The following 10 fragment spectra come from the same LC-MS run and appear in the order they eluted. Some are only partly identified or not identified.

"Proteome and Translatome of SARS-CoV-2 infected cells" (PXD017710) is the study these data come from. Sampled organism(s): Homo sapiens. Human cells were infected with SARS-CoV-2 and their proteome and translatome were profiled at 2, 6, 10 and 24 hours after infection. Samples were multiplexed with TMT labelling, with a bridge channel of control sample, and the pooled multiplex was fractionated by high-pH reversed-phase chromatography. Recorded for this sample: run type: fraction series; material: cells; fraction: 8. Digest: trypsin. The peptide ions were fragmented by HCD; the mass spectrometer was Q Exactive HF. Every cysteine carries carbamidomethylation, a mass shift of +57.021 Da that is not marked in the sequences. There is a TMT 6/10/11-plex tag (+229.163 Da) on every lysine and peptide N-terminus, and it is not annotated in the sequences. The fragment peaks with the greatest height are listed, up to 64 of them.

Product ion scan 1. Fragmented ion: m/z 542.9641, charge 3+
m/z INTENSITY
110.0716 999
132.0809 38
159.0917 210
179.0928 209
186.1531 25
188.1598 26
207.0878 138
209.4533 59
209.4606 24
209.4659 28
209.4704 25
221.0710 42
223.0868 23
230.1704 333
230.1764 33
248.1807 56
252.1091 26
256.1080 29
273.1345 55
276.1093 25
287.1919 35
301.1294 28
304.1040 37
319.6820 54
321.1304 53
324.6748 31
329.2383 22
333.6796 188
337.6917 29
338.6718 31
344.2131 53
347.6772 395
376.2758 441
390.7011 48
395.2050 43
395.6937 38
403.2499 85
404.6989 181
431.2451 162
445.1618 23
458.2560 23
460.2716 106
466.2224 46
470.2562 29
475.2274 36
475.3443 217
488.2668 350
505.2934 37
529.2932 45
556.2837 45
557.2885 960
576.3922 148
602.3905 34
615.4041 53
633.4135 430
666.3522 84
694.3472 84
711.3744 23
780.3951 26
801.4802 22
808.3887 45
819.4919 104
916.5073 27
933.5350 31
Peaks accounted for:
- 376.2758: y1 +K
- 475.3443: y2 +V
- 576.3922: y3 +T
- 633.4135: y4 +G
- 819.4919: y5 +W
- 933.5350: y6 +N
- 287.1919: b1 +G
- 344.2131: b2 +G
- 431.2451: b3 +S
- 488.2668: b4 +G
- 557.2885: b5 +S[Dehydrated]
- 694.3472: b6 +H
- 347.6772: b6²⁺
- 808.3887: b7 +N
- 404.6989: b7²⁺
- 615.4041: y4-H2O
- 801.4802: y5-H2O
- 916.5073: y6-NH3
- 470.2562: b4-H2O
- 338.6718: b6-H2O²⁺
- 395.6937: b7-H2O²⁺
- 403.2499: a3
- 460.2716: a4
- 529.2932: a5
- 666.3522: a6
- 780.3951: a7
- 179.0928: internal-S[Dehydrated]H-CO
- 207.0878: internal-S[Dehydrated]H
- 252.1091: internal-HN
- 273.1345: internal-NW-CO
- 301.1294: internal-NW
- 321.1304: internal-S[Dehydrated]HN
- 110.0716: imm. H
- 159.0917: imm. W
- 230.1704: intact tag
First choice: GGSGS[Dehydrated]HNWGTVK, strong, 90%

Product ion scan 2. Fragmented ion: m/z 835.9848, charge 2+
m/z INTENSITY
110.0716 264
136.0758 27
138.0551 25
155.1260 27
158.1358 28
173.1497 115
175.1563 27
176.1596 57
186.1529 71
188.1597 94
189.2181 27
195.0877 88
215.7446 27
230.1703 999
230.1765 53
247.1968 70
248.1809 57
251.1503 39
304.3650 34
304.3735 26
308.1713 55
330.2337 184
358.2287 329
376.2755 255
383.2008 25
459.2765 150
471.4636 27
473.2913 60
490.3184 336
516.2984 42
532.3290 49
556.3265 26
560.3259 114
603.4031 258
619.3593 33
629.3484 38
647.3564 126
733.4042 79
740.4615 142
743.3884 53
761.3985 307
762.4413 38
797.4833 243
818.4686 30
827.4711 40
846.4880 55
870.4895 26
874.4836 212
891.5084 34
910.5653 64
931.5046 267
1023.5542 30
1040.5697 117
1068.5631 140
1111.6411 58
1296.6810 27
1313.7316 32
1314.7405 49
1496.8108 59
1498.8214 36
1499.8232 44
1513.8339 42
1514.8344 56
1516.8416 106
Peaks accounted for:
- 376.2755: y1 +K
- 490.3184: y2 +N
- 603.4031: y3 +L
- 740.4615: y4 +H
- 797.4833: y5 +G
- 910.5653: y6 +L
- 1111.6411: y8 +SN
- 556.3265: y8²⁺
- 1313.7316: y10 +TT
- 358.2287: b1 +Q
- 459.2765: b2 +T
- 560.3259: b3 +T
- 647.3564: b4 +S
- 761.3985: b5 +N
- 874.4836: b6 +L
- 931.5046: b7 +G
- 1068.5631: b8 +H
- 473.2913: y2-NH3
- 629.3484: b4-H2O
- 743.3884: b5-H2O
- 330.2337: a1
- 532.3290: a3
- 619.3593: a4
- 733.4042: a5
- 846.4880: a6
- 1040.5697: a8
- 827.4711: precursor-NH3²⁺
- 195.0877: internal-GH
- 251.1503: internal-HL
- 308.1713: internal-LGH
- 110.0716: imm. H
- 230.1703: intact tag
- 1314.7405: y10 isotope
First choice: QTTSNLGHLNK, very strong, 99%

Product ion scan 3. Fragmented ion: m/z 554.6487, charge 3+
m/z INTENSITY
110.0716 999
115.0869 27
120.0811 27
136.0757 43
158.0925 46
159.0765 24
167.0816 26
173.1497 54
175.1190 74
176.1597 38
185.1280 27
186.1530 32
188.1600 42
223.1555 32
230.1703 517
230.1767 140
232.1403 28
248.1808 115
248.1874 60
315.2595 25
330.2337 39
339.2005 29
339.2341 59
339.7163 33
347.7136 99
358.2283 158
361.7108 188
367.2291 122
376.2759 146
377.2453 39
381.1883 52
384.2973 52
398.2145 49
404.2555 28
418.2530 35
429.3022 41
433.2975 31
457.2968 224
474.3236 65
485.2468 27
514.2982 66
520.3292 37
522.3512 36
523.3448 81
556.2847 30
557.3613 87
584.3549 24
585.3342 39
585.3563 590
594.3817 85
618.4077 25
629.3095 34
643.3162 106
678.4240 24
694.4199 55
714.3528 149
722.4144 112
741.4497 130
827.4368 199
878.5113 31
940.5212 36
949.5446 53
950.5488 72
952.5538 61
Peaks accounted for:
- 175.1190: y1 +R
- 232.1403: y2 +G
- 398.2145: y4 +PS[Dehydrated]
- 485.2468: y5 +S
- 556.2847: y6 +A
- 643.3162: y7 +S
- 714.3528: y8 +A
- 827.4368: y9 +L
- 940.5212: y10 +I
- 358.2283: b1 +Q
- 457.2968: b2 +V
- 585.3563: b3 +Q
- 722.4144: b4 +H
- 361.7108: b4²⁺
- 418.2530: b5²⁺ +I
- 158.0925: y1-NH3
- 381.1883: y4-NH3
- 330.2337: a1
- 429.3022: a2
- 557.3613: a3
- 694.4199: a4
- 159.0765: internal-AS
- 167.0816: internal-PS[Dehydrated]
- 185.1280: internal-LA
- 110.0716: imm. H
- 230.1703: intact tag
First choice: QVQHILASASPS[Dehydrated]GR, strong, 85%; else something unlisted, very weak, 15%

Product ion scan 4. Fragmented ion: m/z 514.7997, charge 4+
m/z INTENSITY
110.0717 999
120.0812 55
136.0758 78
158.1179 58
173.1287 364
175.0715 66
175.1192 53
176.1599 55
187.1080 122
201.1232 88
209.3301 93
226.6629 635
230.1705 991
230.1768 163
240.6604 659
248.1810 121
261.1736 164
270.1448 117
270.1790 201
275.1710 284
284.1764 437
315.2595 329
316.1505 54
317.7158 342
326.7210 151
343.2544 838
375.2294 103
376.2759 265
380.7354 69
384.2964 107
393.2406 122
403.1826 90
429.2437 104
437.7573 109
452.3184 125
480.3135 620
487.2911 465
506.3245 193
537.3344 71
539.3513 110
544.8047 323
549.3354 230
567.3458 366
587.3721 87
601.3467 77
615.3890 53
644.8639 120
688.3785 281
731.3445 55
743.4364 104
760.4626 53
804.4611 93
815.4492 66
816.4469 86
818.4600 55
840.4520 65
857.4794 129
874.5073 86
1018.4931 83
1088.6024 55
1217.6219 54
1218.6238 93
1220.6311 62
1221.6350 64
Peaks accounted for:
- 376.2759: y1 +K
- 760.4626: y5
- 380.7354: y5²⁺
- 874.5073: y6 +N
- 437.7573: y6²⁺
- 487.2911: y7²⁺ +V
- 1088.6024: y8 +D
- 544.8047: y8²⁺
- 601.3467: y9²⁺ +I
- 644.8639: y10²⁺ +S
- 688.3785: y11²⁺ +S
- 343.2544: b1 +L
- 480.3135: b2 +H
- 240.6604: b2²⁺
- 567.3458: b3 +S
- 284.1764: b3²⁺
- 840.4520: b14²⁺
- 743.4364: y5-NH3
- 857.4794: y6-NH3
- 429.2437: y6-NH3²⁺
- 549.3354: b3-H2O
- 275.1710: b3-H2O²⁺
- 375.2294: b5-H2O²⁺
- 315.2595: a1
- 452.3184: a2
- 539.3513: a3
- 173.1287: internal-SI-CO
- 175.0715: internal-SS
- 201.1232: internal-SI
- 316.1505: internal-SID
- 403.1826: internal-SSID
- 110.0717: imm. H
- 230.1705: intact tag
First choice: LHSISSIDVNGGNRK picked at isotope +1, very strong, 99%

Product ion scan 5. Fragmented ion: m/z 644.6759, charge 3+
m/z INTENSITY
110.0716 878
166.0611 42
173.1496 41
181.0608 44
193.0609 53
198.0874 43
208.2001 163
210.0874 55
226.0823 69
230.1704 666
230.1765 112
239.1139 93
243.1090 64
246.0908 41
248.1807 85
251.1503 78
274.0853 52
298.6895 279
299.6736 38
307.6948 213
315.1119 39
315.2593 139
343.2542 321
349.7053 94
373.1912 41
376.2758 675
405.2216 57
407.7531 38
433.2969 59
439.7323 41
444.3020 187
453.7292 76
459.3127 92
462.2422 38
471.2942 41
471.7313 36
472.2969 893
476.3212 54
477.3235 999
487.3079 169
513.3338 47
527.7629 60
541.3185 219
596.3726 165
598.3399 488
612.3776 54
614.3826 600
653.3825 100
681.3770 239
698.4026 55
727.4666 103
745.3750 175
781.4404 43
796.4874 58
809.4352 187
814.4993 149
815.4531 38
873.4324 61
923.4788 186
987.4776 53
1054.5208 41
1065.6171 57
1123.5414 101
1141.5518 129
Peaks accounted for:
- 376.2758: y1 +K
- 477.3235: y2 +T
- 614.3826: y3 +H
- 307.6948: y3²⁺
- 727.4666: y4 +I
- 814.4993: y5 +S
- 407.7531: y5²⁺
- 343.2542: b1 +L
- 472.2969: b2 +E
- 541.3185: b3 +S[Dehydrated]
- 598.3399: b4 +G
- 745.3750: b5 +M[Oxidation]
- 873.4324: b6 +Q
- 987.4776: b7 +N
- 459.3127: y2-H2O
- 596.3726: y3-H2O
- 298.6895: y3-H2O²⁺
- 796.4874: y5-H2O
- 681.3770: b5-CH4SO
- 809.4352: b6-CH4SO
- 923.4788: b7-CH4SO
- 1054.5208: b8-CH4SO
- 1141.5518: b9-CH4SO
- 315.2593: a1
- 444.3020: a2
- 239.1139: internal-HT
- 243.1090: internal-QN
- 246.0908: internal-NM
- 251.1503: internal-IH
- 274.0853: internal-S[Dehydrated]GM[Oxidation]
- 110.0716: imm. H
- 230.1704: intact tag
First choice: LES[Dehydrated]GM[Oxidation]QNMSIHTK, strong, 90%

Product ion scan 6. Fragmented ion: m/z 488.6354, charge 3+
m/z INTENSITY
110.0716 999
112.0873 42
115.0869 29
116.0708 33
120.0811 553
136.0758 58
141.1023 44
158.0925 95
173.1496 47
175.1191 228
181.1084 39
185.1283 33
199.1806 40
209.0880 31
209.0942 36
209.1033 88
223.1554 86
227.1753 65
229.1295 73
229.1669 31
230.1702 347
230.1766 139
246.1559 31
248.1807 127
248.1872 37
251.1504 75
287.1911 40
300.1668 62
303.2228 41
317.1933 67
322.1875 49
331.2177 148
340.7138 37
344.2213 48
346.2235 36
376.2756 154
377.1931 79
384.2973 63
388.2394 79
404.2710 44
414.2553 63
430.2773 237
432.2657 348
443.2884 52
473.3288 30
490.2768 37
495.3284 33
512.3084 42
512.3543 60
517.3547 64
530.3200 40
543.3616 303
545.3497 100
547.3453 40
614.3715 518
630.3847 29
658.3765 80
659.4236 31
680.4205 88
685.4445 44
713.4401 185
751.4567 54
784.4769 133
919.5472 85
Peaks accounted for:
- 175.1191: y1 +R
- 246.1559: y2 +A
- 317.1933: y3 +A
- 430.2773: y4 +L
- 543.3616: y5 +L
- 680.4205: y6 +H
- 340.7138: y6²⁺
- 751.4567: y7 +A
- 919.5472: y9 +S[Dehydrated]V
- 331.2177: b1 +T
- 432.2657: b2 +T
- 545.3497: b3 +I
- 614.3715: b4 +S[Dehydrated]
- 713.4401: b5 +V
- 784.4769: b6 +A
- 158.0925: y1-NH3
- 229.1295: y2-NH3
- 300.1668: y3-NH3
- 414.2553: b2-H2O
- 303.2228: a1
- 404.2710: a2
- 517.3547: a3
- 685.4445: a5
- 181.1084: internal-AH-CO
- 185.1283: internal-LA
- 199.1806: internal-LL-CO
- 209.1033: internal-AH
- 223.1554: internal-HL-CO
- 227.1753: internal-LL
- 251.1504: internal-HL
- 322.1875: internal-AHL
- 377.1931: internal-S[Dehydrated]VAH
- 110.0716: imm. H
- 112.0873: imm. R-NH3
- 230.1702: intact tag
First choice: TTIS[Dehydrated]VAHLLAAR, strong, 90%

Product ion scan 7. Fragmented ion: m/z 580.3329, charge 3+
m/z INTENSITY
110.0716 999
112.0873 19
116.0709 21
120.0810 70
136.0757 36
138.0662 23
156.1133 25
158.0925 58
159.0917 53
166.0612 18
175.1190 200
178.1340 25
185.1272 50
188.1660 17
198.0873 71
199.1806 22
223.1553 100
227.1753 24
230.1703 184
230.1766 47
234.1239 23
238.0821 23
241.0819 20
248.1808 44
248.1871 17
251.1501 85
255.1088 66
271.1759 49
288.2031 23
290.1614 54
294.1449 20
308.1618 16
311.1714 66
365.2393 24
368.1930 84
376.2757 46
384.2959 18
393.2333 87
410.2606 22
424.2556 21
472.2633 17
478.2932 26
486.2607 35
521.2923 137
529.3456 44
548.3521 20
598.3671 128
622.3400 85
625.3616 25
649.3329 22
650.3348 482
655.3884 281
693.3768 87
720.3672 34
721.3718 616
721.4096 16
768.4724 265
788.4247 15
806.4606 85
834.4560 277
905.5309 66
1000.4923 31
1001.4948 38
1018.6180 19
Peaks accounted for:
- 175.1190: y1 +R
- 288.2031: y2 +L
- 529.3456: y4 +QL
- 598.3671: y5 +S[Dehydrated]
- 655.3884: y6 +G
- 768.4724: y7 +L
- 905.5309: y8 +H
- 1018.6180: y9 +L
- 393.2333: b1 +Y
- 521.2923: b2 +Q
- 650.3348: b3 +E
- 721.3718: b4 +A
- 834.4560: b5 +L
- 486.2607: b6²⁺ +H
- 158.0925: y1-NH3
- 271.1759: y2-NH3
- 365.2393: a1
- 622.3400: a3
- 693.3768: a4
- 806.4606: a5
- 185.1272: internal-AL
- 198.0873: internal-S[Dehydrated]Q
- 199.1806: internal-LL-CO
- 223.1553: internal-LH-CO
- 227.1753: internal-LL
- 251.1501: internal-LH
- 255.1088: internal-GS[Dehydrated]Q
- 311.1714: internal-S[Dehydrated]QL
- 368.1930: internal-LGS[Dehydrated]Q
- 424.2556: internal-S[Dehydrated]QLL
- 110.0716: imm. H
- 112.0873: imm. R-NH3
- 136.0757: imm. Y
- 230.1703: intact tag
First choice: YQEALHLGS[Dehydrated]QLLR, strong, 90%

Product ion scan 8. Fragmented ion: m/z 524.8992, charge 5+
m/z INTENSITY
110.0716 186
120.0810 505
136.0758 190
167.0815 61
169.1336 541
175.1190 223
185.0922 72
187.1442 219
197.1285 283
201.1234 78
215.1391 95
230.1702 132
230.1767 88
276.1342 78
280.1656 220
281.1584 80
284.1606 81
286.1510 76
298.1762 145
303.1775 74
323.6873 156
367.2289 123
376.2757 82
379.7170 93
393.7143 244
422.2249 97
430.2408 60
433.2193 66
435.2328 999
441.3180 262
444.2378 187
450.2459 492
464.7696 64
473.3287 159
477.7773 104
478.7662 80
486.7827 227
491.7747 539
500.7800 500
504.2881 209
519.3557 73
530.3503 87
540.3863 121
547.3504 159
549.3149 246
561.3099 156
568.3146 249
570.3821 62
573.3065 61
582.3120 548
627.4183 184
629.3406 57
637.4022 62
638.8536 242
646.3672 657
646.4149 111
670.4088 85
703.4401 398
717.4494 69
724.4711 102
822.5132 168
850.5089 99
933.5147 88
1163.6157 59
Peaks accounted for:
- 175.1190: y1 +R
- 303.1775: y2 +Q
- 450.2459: y3 +F
- 549.3149: y4 +V
- 646.3672: y5 +P
- 323.6873: y5²⁺
- 933.5147: y8 +SSI
- 367.2289: b1 +H
- 504.2881: b2 +H
- 561.3099: b3 +G
- 281.1584: b3²⁺
- 393.7143: b5²⁺ +PQ
- 444.2378: b6²⁺ +T
- 500.7800: b7²⁺ +L
- 1163.6157: b8 +Y
- 582.3120: b8²⁺
- 638.8536: b9²⁺ +L
- 286.1510: y2-NH3
- 433.2193: y3-NH3
- 629.3406: y5-NH3
- 435.2328: b6-H2O²⁺
- 491.7747: b7-H2O²⁺
- 573.3065: b8-H2O²⁺
- 169.1336: internal-PV-CO
- 187.1442: internal-TL-CO
- 197.1285: internal-PV
- 201.1234: internal-VT
- 215.1391: internal-TL
- 276.1342: internal-FQ
- 280.1656: internal-PVT-H2O
- 298.1762: internal-PVT
- 110.0716: imm. H
- 120.0810: imm. F
- 136.0758: imm. Y
- 230.1702: intact tag
First choice: HHGPQTLYLPVTLSSIPVFQR picked at isotope +1, very strong, 99%

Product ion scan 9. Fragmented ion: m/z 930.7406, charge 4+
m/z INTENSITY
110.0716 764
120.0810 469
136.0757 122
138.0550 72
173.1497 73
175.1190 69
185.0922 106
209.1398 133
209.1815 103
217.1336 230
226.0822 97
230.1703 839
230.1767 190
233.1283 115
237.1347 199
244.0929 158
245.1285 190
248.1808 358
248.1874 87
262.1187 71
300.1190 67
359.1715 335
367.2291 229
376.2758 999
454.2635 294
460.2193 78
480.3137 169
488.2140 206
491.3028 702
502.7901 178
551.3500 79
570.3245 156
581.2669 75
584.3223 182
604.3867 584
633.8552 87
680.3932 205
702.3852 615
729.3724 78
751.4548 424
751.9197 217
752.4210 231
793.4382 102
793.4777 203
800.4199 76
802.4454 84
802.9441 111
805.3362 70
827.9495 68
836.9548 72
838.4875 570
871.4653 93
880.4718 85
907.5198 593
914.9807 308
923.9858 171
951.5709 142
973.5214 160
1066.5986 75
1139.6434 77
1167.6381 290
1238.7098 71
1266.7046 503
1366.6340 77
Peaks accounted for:
- 376.2758: y1 +K
- 491.3028: y2 +D
- 604.3867: y3 +L
- 751.4548: y4 +F
- 838.4875: y5 +S
- 951.5709: y6 +L
- 1066.5986: y7 +D
- 367.2291: b1 +H
- 480.3137: b2 +I
- 551.3500: b3 +A
- 680.3932: b4 +E
- 793.4777: b5 +L
- 907.5198: b6 +N
- 454.2635: b6²⁺
- 502.7901: b7²⁺ +P
- 1167.6381: b8 +Y
- 584.3223: b8²⁺
- 1266.7046: b9 +V
- 633.8552: b9²⁺
- 702.3852: b10²⁺ +H
- 751.9197: b11²⁺ +V
- 802.4454: b12²⁺ +T
- 793.4382: b12-H2O²⁺
- 836.9548: b13-H2O²⁺
- 880.4718: b14-H2O²⁺
- 923.9858: b15-H2O²⁺
- 973.5214: b16-H2O²⁺
- 1139.6434: a8
- 1238.7098: a9
- 209.1398: internal-VH-CO
- 217.1336: internal-PF-CO
- 226.0822: internal-NE-H2O
- 237.1347: internal-VH
- 244.0929: internal-NE
- 245.1285: internal-PF
- 262.1187: internal-FN
- 359.1715: internal-PFN
- 488.2140: internal-PFNE
- 110.0716: imm. H
- 120.0810: imm. F
- 136.0757: imm. Y
- 230.1703: intact tag
- 752.4210: b11²⁺ isotope
- 802.9441: b12²⁺ isotope
First choice: HIAELNPYVHVTSSSVPFNETTDLSFLDK picked at isotope +1, strong, 95%

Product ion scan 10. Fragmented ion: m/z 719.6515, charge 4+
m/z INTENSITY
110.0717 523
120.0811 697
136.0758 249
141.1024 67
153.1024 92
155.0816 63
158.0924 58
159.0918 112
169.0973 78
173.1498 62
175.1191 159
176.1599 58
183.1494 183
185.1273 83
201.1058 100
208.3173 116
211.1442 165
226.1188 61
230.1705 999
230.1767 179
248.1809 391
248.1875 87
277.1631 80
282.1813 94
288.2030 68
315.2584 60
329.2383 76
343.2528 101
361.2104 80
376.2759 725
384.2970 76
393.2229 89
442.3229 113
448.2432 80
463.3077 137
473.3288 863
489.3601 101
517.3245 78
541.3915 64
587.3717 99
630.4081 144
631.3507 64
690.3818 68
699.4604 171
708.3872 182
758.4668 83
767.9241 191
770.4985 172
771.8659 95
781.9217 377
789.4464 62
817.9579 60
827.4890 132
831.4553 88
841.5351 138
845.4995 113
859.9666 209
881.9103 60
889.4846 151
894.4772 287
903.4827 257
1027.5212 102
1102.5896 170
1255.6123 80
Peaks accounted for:
- 376.2759: y1 +K
- 473.3288: y2 +P
- 587.3717: y3 +N
- 789.4464: y5 +AM
- 361.2104: b1 +M
- 448.2432: b2 +S
- 631.3507: b9²⁺
- 708.3872: b11²⁺ +PG
- 781.9217: b12²⁺ +F
- 831.4553: b13²⁺ +V
- 859.9666: b14²⁺ +G
- 903.4827: b15²⁺ +S
- 894.4772: b15-H2O²⁺
- 282.1813: internal-PLA
- 120.0811: imm. F
- 230.1705: intact tag
First choice: MSPSQFAR[Dimethyl]VPGFVGSPLAAMNPK, moderate, 80%; else something unlisted, very weak, 20%